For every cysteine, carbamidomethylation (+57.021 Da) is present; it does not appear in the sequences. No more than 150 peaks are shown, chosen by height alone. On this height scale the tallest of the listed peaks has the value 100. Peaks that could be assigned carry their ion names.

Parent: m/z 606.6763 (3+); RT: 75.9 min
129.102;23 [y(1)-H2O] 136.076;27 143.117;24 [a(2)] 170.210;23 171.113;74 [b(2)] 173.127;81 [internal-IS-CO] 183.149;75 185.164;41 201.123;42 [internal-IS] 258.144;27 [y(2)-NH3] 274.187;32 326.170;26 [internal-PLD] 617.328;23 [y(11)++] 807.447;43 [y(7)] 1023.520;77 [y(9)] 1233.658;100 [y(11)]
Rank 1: LGISLTPLDTPHQGLQK
Confidence: 90%
Runners-up: none found
Modified residues: none
Elemental formula: C81H136N22O25
Monoisotopic mass: 1817.0047 Da
Intensity explained: 73%
Neutral mass: 1817.007 Da

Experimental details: The biological material was derived from Microbacterium sp. The sample: strain: Viu2A. The digestion used trypsin. Instrument = Q Exactive HF.